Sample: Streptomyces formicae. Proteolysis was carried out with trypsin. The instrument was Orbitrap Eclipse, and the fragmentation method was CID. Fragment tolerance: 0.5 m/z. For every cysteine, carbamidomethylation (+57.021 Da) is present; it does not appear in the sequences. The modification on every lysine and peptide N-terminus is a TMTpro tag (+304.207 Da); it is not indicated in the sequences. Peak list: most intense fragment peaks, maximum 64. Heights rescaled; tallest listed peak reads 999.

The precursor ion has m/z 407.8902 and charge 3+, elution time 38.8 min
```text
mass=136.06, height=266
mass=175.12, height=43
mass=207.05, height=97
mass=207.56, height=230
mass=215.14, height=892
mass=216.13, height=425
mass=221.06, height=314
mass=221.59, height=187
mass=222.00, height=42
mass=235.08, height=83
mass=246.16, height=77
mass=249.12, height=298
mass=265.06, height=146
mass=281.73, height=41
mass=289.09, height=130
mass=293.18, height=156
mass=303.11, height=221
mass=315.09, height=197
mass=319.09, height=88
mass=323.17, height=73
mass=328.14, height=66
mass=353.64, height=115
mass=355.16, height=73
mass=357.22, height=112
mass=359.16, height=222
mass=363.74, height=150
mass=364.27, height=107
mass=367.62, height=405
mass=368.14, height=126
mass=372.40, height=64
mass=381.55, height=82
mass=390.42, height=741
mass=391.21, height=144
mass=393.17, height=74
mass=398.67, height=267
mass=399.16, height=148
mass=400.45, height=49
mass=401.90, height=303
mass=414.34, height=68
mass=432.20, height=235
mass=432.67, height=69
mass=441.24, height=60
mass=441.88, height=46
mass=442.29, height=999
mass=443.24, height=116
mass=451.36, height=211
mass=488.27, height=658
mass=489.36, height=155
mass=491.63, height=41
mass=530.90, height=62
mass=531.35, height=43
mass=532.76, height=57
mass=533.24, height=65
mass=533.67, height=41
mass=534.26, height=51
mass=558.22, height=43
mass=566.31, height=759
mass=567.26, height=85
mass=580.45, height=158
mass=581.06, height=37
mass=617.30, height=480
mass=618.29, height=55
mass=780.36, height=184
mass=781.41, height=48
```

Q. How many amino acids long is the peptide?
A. The peptide is 7 residues long.

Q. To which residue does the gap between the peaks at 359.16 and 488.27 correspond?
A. The gap equals 129.11 and corresponds to glutamate (E), which has a residue mass of 129.04.

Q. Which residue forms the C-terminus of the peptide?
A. R (arginine).

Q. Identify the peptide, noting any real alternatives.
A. HYEEIAR (0.99)

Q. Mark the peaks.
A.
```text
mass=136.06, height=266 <imm Y>
mass=175.12, height=43 <y1>
mass=207.05, height=97 <unknown>
mass=207.56, height=230 <unknown>
mass=215.14, height=892 <unknown>
mass=216.13, height=425 <unknown>
mass=221.06, height=314 <unknown>
mass=221.59, height=187 <b1(2+)>
mass=222.00, height=42 <unknown>
mass=235.08, height=83 <unknown>
mass=246.16, height=77 <y2>
mass=249.12, height=298 <unknown>
mass=265.06, height=146 <unknown>
mass=281.73, height=41 <unknown>
mass=289.09, height=130 <unknown>
mass=293.18, height=156 <unknown>
mass=303.11, height=221 <b2(2+)>
mass=315.09, height=197 <unknown>
mass=319.09, height=88 <unknown>
mass=323.17, height=73 <unknown>
mass=328.14, height=66 <unknown>
mass=353.64, height=115 <unknown>
mass=355.16, height=73 <unknown>
mass=357.22, height=112 <unknown>
mass=359.16, height=222 <y3>
mass=363.74, height=150 <unknown>
mass=364.27, height=107 <unknown>
mass=367.62, height=405 <b3(2+)>
mass=368.14, height=126 <unknown>
mass=372.40, height=64 <unknown>
mass=381.55, height=82 <unknown>
mass=390.42, height=741 <y6(2+)>
mass=391.21, height=144 <unknown>
mass=393.17, height=74 <unknown>
mass=398.67, height=267 <unknown>
mass=399.16, height=148 <unknown>
mass=400.45, height=49 <unknown>
mass=401.90, height=303 <precursor-H2O(3+)>
mass=414.34, height=68 <a1>
mass=432.20, height=235 <b4(2+)>
mass=432.67, height=69 <unknown>
mass=441.24, height=60 <unknown>
mass=441.88, height=46 <unknown>
mass=442.29, height=999 <b1>
mass=443.24, height=116 <b1 iso1>
mass=451.36, height=211 <unknown>
mass=488.27, height=658 <y4>
mass=489.36, height=155 <y4 iso1>
mass=491.63, height=41 <unknown>
mass=530.90, height=62 <unknown>
mass=531.35, height=43 <unknown>
mass=532.76, height=57 <unknown>
mass=533.24, height=65 <unknown>
mass=533.67, height=41 <unknown>
mass=534.26, height=51 <unknown>
mass=558.22, height=43 <unknown>
mass=566.31, height=759 <unknown>
mass=567.26, height=85 <unknown>
mass=580.45, height=158 <unknown>
mass=581.06, height=37 <unknown>
mass=617.30, height=480 <y5>
mass=618.29, height=55 <y5 iso1>
mass=780.36, height=184 <y6>
mass=781.41, height=48 <y6 iso1>
```

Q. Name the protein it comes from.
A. Acetoacetyl-CoA synthetase (KY5_1122c, A0A291Q302), residues 652 to 658.

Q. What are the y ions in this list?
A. y1, y2, y3, y4, y5 and y6.